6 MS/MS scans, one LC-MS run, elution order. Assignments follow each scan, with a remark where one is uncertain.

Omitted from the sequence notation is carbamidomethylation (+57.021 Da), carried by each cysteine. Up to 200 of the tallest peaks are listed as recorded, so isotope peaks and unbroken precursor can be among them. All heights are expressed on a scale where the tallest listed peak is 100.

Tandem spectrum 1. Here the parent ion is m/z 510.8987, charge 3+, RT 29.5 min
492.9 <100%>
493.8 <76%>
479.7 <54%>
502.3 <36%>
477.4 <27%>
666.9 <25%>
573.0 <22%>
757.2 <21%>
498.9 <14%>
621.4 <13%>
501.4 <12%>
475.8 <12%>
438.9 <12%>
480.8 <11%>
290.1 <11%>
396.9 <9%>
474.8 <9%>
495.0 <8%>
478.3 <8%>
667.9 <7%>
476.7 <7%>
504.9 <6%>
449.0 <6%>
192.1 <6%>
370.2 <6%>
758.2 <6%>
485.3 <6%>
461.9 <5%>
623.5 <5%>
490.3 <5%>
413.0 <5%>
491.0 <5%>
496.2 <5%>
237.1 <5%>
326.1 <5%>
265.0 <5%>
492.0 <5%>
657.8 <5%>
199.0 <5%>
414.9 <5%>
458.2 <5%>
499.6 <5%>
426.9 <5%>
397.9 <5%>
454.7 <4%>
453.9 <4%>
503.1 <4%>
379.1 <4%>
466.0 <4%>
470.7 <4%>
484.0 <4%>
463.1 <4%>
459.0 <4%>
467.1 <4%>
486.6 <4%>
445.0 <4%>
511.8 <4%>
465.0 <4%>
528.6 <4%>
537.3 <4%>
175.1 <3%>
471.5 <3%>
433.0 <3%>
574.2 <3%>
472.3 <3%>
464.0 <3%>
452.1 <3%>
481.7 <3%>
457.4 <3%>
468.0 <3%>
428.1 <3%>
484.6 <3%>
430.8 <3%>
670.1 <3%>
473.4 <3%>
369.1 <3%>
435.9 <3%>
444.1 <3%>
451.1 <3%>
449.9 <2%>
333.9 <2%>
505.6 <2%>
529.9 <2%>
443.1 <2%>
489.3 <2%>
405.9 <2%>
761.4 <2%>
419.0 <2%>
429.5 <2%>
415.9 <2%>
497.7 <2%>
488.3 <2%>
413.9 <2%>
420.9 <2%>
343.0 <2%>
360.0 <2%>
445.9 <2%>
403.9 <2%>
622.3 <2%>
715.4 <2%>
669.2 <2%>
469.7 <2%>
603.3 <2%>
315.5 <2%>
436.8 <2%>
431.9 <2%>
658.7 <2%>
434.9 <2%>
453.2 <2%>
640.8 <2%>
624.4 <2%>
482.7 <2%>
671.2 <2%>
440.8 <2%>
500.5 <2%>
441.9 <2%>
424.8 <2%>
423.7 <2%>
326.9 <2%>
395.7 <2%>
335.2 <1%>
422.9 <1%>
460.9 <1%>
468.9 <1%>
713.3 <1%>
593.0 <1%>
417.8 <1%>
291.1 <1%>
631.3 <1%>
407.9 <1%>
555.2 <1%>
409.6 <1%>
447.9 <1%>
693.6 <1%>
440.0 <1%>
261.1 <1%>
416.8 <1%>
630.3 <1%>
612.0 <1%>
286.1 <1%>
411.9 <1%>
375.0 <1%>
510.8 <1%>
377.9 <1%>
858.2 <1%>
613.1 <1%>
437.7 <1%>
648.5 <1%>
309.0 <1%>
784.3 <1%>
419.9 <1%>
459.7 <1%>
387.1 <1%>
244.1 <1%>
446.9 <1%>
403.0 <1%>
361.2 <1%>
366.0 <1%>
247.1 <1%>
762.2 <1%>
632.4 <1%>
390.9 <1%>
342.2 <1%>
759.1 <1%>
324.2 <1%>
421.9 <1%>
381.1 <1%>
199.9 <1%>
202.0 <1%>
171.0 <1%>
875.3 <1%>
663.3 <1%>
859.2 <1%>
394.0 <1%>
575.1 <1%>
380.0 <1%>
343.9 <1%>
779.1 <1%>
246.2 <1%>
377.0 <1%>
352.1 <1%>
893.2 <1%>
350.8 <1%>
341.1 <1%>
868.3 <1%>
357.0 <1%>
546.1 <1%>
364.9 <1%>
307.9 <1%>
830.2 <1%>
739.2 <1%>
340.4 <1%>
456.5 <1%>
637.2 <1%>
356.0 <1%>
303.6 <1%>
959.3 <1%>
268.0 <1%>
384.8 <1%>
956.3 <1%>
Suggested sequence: TPSTADPCAPKDN[Deamidated]R 0.95
Intensity explained: 18%; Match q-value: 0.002; Order taken from the database: S3-T4, P7-D12
Fragment matches:
- y1, 175.1
- b2, 199.0
- y2, 290.1
- b5, 458.2
- y13+++, 477.4
- y8++, 479.7
- y10++, 573.0
- b12++, 621.4
- y12++, 666.9

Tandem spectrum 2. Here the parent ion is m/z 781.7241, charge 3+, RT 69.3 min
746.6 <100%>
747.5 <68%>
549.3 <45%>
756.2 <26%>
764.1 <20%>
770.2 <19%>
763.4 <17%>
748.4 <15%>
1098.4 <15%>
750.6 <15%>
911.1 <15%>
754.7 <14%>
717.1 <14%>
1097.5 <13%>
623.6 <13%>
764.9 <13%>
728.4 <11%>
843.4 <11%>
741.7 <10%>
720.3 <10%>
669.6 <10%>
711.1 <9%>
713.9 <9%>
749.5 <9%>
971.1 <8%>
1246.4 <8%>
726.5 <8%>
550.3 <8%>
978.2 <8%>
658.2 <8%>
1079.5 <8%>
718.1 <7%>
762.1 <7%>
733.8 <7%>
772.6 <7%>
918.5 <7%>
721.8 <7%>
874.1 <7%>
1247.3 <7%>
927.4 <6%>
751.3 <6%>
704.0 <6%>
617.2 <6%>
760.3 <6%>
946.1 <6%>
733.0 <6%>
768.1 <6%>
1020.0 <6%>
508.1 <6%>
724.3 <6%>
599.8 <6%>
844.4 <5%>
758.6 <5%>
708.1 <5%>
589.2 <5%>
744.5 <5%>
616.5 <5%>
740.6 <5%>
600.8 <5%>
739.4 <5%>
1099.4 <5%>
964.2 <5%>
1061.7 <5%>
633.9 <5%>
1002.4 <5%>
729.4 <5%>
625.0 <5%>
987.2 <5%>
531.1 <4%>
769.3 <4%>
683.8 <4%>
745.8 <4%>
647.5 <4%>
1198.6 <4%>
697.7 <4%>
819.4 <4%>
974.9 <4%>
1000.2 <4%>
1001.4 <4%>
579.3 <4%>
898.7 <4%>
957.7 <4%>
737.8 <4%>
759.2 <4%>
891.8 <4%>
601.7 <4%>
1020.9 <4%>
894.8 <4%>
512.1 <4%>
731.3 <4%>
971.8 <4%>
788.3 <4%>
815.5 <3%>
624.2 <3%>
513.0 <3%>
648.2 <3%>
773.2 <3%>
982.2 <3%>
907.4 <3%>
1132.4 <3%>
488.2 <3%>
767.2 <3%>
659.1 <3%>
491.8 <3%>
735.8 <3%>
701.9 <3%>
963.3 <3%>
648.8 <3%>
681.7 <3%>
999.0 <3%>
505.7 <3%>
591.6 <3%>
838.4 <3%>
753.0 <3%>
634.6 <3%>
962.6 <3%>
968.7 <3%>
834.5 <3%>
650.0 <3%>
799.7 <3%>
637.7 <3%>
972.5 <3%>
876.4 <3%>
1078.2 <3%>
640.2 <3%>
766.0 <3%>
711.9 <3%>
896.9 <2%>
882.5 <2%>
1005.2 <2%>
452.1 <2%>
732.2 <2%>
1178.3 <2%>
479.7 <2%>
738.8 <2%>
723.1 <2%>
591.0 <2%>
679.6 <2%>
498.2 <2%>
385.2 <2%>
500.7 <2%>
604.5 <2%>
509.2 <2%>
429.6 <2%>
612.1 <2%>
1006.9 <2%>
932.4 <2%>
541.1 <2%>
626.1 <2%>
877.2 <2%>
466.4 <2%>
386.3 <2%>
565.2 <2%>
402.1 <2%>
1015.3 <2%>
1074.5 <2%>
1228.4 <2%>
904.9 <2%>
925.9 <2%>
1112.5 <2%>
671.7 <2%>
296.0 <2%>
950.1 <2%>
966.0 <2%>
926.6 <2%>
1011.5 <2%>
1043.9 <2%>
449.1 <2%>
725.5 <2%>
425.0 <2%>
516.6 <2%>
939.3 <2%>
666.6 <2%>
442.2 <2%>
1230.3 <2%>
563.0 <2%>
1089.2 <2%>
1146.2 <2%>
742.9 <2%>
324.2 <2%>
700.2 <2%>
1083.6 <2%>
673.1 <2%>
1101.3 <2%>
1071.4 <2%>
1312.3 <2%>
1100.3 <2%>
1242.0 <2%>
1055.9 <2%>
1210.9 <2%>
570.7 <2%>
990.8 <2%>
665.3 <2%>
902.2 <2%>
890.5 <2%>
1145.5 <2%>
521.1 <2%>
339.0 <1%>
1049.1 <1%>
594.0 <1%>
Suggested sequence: NATN[Deamidated]GAQPGVAYTPPPNLAPYTK 0.85; else N[Deamidated]ATNGAQPGVAYTPPPNLAPYTK 0.10
Localization is not certain.
Intensity explained: 10%; Order taken from the database: N1-N4, G5-Q7, P8-V10, A11-Y12, P14-L18, A19-K23
Fragment matches for the first candidate:
- b4, 402.1
- y10++, 549.3
- y5, 579.3
- y13++, 717.1
- y16++, 843.4
- y10, 1097.5
- y11, 1198.6
- b13, 1246.4
- b13 isotope, 1247.3

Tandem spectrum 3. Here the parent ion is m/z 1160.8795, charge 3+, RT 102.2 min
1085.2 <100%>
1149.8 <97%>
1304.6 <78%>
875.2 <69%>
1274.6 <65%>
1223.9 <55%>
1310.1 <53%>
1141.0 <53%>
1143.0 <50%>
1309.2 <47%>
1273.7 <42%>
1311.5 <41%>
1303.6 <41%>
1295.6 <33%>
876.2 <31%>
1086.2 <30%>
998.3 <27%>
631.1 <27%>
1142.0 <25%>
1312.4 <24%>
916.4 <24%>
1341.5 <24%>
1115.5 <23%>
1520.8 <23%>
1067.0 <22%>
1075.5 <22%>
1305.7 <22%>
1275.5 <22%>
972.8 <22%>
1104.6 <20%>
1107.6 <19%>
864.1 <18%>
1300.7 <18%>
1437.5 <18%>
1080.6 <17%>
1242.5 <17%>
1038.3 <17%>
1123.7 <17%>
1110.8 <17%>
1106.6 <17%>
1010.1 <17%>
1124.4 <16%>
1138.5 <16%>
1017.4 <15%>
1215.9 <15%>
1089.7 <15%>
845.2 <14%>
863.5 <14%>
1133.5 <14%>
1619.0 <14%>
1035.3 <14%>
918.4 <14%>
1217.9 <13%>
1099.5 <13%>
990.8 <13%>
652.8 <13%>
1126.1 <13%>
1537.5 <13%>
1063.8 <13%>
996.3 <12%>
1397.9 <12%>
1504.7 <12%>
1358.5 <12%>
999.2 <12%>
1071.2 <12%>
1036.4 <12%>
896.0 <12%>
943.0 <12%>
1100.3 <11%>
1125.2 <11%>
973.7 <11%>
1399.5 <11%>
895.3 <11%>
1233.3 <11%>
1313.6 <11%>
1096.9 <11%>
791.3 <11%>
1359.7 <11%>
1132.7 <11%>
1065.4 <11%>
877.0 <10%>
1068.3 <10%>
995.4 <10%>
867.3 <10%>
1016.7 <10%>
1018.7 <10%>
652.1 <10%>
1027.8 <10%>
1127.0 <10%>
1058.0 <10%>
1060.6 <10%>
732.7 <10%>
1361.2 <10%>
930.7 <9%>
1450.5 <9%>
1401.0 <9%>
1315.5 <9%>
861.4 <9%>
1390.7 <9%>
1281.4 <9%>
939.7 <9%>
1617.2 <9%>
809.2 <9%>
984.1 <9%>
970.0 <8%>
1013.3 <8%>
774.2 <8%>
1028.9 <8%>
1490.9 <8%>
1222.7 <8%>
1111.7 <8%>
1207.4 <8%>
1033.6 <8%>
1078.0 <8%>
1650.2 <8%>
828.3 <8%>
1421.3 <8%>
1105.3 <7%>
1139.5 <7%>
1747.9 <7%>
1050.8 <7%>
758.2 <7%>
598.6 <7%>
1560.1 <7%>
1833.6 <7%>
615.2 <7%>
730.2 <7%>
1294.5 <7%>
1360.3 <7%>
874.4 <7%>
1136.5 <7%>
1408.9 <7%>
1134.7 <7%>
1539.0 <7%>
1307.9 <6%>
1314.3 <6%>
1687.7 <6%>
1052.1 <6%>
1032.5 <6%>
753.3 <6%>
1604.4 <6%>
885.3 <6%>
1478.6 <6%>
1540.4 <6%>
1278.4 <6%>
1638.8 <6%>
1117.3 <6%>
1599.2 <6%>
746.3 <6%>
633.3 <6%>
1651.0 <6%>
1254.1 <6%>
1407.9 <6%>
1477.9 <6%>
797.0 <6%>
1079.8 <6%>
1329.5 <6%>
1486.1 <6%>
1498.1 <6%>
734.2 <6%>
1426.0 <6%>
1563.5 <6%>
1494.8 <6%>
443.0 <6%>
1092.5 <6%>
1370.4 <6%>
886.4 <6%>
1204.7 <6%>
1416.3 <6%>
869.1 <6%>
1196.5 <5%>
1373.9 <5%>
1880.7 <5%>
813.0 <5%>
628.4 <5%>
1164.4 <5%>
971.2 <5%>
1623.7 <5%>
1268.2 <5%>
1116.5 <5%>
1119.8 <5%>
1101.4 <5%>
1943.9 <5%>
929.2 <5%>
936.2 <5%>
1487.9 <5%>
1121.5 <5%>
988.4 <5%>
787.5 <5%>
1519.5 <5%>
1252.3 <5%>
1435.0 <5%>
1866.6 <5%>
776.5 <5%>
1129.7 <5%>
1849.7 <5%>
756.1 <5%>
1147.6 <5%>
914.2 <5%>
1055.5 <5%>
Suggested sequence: LAEEYGTVATFEPQPIEDWPGNGTFVYFSSK with an M+1 precursor 0.75
Fragment matches:
- b4, 443.0
- y5, 631.1
- y6, 730.2
- b7-H2O, 746.3
- b8, 863.5
- y15++, 867.3
- b9-H2O, 916.4
- y17++, 972.8
- b10-H2O or y9-H2O, 1017.4
- b10 or y9, 1035.3
- y19++, 1085.2
- y20++, 1149.8
- y22++, 1273.7
- y12, 1303.6
- y23++, 1309.2
- b12, 1311.5
- b12 isotope, 1312.4
- y24++, 1358.5
- y26++, 1437.5
- y17, 1943.9

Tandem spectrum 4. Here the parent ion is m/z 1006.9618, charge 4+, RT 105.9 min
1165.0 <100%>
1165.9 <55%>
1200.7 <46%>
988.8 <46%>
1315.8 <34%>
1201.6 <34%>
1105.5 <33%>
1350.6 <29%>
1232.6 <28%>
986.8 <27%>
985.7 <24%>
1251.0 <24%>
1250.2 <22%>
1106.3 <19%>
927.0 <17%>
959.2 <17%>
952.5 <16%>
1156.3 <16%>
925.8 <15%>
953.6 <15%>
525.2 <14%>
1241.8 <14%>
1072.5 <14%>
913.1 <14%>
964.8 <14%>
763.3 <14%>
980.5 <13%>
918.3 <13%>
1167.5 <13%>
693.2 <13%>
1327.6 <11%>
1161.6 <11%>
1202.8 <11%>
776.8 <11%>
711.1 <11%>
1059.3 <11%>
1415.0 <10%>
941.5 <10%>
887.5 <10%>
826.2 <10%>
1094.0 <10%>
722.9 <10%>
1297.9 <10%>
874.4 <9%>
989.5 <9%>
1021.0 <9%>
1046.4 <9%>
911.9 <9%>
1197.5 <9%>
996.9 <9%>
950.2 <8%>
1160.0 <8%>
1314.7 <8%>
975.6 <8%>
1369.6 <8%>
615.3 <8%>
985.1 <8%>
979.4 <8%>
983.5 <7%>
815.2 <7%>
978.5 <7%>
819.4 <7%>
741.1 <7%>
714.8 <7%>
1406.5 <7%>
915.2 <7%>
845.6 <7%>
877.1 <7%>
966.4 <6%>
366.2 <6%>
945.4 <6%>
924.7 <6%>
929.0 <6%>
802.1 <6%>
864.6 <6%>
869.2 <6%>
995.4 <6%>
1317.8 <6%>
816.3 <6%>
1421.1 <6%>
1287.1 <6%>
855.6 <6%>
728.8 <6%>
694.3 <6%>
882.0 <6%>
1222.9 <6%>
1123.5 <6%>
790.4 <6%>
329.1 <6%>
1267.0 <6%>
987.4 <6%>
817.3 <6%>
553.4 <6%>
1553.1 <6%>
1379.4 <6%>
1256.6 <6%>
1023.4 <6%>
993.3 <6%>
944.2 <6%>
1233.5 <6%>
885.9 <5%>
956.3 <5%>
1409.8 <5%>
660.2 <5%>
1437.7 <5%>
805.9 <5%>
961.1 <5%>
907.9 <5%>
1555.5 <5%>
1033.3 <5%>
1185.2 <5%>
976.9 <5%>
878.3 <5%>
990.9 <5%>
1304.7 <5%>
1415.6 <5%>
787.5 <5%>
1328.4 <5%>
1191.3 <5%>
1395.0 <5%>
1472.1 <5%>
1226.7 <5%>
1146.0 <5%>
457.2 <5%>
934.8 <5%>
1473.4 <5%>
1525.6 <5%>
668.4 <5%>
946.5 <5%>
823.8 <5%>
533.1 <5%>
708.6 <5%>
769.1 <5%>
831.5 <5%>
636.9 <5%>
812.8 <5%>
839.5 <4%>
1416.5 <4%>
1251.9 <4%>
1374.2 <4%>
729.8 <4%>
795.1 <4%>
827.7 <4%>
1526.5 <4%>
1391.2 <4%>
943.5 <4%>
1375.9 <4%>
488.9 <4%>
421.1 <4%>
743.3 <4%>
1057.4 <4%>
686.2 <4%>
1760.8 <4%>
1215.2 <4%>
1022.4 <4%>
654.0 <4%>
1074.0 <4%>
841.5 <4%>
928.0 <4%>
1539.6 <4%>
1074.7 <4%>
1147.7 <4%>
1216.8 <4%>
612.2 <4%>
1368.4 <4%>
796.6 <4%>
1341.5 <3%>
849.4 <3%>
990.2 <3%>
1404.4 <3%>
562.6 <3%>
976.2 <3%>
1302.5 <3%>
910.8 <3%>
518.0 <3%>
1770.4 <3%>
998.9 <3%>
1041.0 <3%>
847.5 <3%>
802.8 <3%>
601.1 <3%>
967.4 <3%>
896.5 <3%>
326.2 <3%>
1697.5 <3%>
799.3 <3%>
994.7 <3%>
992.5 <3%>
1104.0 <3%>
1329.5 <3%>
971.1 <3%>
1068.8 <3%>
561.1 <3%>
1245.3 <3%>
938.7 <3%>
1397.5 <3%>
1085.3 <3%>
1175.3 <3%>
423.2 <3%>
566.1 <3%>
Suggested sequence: QSIPVSVDPCIEAEVAPIEYSFHEGWMFCLGNGER with an M+1 precursor 0.65
Fragment matches:
- b3, 329.1
- b5, 525.2
- y8, 952.5
- y28+++, 1105.5
- y19++, 1165.0
- y30+++, 1167.5
- y20++, 1200.7
- y32+++, 1232.6
- y21++, 1250.2
- y22++, 1314.7
- y24++, 1415.0

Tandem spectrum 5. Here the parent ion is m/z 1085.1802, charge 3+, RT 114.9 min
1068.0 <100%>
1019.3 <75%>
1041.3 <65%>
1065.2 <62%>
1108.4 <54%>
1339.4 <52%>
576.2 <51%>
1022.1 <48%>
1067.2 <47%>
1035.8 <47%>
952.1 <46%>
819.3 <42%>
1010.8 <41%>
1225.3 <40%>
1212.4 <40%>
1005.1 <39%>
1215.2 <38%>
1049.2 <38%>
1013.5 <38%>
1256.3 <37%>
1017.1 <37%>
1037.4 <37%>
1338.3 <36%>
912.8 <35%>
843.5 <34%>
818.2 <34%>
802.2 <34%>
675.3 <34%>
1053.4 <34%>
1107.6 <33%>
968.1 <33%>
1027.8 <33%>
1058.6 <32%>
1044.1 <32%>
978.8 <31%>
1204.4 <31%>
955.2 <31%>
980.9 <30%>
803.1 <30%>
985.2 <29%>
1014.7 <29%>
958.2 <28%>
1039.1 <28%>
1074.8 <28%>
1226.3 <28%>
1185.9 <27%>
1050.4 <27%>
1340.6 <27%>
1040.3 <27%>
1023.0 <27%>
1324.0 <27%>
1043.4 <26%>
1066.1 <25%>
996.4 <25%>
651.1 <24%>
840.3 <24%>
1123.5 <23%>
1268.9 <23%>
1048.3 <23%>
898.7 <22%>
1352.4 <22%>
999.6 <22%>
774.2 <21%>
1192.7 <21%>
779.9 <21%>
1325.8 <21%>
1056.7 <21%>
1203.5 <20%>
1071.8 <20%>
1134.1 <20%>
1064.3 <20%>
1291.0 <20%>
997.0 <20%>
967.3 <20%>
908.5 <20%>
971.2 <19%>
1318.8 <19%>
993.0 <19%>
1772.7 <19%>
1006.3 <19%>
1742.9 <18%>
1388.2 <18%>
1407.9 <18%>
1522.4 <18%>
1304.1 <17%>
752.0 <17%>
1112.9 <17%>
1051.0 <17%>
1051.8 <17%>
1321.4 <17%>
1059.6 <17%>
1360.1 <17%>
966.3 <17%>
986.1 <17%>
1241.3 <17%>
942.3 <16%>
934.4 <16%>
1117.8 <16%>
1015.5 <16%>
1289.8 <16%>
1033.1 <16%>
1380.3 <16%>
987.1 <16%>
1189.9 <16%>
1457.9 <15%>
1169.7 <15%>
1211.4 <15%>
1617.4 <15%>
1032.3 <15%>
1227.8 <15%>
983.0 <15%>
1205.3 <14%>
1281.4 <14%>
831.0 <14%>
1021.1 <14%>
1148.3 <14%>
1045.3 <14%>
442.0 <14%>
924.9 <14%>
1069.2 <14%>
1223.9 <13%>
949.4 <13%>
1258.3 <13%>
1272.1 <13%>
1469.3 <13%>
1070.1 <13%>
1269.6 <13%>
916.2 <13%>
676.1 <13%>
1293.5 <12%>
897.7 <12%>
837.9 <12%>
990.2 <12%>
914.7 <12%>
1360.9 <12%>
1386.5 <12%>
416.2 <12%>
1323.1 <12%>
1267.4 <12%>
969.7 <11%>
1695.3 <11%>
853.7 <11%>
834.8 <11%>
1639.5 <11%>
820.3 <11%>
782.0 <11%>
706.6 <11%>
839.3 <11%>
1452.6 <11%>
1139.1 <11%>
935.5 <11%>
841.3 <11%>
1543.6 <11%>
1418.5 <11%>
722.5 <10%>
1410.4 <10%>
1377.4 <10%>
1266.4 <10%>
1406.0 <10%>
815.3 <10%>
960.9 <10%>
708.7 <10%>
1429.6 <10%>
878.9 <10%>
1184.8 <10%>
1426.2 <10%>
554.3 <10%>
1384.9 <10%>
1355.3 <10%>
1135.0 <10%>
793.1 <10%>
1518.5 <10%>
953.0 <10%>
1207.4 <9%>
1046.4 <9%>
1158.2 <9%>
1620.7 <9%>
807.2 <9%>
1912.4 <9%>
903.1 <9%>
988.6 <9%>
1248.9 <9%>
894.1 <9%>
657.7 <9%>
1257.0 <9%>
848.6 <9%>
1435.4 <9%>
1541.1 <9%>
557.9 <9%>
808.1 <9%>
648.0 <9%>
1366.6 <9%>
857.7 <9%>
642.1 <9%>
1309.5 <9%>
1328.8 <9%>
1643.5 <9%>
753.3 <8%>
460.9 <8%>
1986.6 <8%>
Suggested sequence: YFQGIDSEITAILENEYFNCAVVCQLR with an M+1 precursor 0.50; else YFQGIDSEITAILEN[Deamidated]EYFNCAVVCQLR 0.10
Deamidation and a 13C precursor both add about 1 Da.
Fragment matches for the first candidate:
- y3, 416.2
- y4, 576.2
- y5, 675.3
- y6, 774.2
- b16++, 912.8
- y8, 1005.1
- y8 isotope, 1006.3
- b9, 1053.4
- b18++, 1067.2
- b20++, 1204.4
- b11, 1225.3
- b11 isotope, 1226.3
- y10, 1266.4
- b12, 1338.3
- b23++, 1339.4
- b17, 1986.6

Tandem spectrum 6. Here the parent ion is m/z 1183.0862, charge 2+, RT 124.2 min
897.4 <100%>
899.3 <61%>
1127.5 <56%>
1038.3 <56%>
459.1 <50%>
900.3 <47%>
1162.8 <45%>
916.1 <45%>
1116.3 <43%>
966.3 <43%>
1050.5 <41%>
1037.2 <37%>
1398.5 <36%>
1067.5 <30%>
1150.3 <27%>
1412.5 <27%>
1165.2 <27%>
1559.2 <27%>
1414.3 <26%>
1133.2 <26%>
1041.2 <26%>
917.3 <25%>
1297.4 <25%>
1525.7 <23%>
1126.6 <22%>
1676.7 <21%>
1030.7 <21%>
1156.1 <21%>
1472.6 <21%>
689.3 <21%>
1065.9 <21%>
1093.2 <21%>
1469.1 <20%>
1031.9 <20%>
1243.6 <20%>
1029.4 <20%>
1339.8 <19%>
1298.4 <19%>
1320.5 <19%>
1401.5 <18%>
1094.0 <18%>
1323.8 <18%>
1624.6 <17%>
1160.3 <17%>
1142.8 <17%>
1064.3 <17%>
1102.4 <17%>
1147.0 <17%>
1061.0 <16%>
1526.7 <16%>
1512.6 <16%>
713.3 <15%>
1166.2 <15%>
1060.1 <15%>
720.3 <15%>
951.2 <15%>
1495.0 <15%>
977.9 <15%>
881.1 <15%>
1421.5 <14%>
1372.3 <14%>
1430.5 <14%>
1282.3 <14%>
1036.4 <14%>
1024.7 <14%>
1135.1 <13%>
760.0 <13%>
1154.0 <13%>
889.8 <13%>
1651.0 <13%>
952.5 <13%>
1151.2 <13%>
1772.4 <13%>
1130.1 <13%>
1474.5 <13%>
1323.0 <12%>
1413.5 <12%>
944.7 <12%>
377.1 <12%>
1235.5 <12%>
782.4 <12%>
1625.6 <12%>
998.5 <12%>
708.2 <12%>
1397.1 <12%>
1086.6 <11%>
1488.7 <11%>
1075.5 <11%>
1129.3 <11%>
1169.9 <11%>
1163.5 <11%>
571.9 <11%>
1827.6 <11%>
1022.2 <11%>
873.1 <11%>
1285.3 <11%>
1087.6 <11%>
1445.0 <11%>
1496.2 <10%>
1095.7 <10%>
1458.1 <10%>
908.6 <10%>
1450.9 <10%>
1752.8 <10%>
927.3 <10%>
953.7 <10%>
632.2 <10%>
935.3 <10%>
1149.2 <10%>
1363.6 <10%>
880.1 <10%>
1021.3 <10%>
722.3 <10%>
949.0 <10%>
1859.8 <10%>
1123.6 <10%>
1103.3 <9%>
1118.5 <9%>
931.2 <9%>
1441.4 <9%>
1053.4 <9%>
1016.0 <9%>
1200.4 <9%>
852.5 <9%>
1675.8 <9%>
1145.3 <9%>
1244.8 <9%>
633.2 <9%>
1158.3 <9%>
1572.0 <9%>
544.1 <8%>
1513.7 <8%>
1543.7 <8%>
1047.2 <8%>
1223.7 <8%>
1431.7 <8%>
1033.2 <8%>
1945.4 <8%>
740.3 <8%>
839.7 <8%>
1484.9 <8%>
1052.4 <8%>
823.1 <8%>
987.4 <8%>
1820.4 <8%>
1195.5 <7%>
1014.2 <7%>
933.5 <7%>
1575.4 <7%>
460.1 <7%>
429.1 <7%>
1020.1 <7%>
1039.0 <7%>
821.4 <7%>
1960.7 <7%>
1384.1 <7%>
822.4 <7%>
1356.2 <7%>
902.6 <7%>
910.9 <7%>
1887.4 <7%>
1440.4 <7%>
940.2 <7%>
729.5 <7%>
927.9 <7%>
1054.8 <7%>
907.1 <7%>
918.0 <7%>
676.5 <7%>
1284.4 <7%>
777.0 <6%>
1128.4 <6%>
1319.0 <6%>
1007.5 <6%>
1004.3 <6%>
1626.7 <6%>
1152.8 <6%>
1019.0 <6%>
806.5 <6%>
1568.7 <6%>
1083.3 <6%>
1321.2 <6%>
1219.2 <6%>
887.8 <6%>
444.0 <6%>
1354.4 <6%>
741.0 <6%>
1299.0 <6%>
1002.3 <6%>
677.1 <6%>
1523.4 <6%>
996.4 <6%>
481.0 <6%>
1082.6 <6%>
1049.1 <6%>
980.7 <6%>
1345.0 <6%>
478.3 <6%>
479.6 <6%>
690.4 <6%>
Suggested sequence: YAGITSFVLDFLANYGDLDAAK with an M+1 precursor 0.60; else YAGITSFVLDFLAN[Deamidated]YGDLDAAK 0.05
Deamidation and a 13C precursor both add about 1 Da.
Fragment matches for the first candidate:
- a4, 377.1
- y6, 632.2
- y7, 689.3
- y7 isotope, 690.4
- b7, 740.3
- b8-H2O, 821.4
- b9, 952.5
- y9, 966.3
- y10, 1037.2
- b10, 1067.5
- y11, 1150.3
- y11 isotope, 1151.2
- y12, 1297.4
- y12 isotope, 1298.4
- b13, 1398.5
- y13, 1412.5
- y13 isotope, 1413.5
- b14, 1512.6
- b14 isotope, 1513.7
- y14, 1525.7
- y14 isotope, 1526.7
- y15, 1624.6
- y15 isotope, 1625.6
- b15, 1675.8
- b18, 1960.7

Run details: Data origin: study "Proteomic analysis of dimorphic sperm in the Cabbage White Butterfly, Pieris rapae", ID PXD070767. Source species: Pieris rapae rapae. Protein digestion was performed with trypsin. Acquisition details: instrument Orbitrap Fusion Lumos, fragmentation CID. Low-resolution MS/MS; allow 0.5 m/z on fragment masses.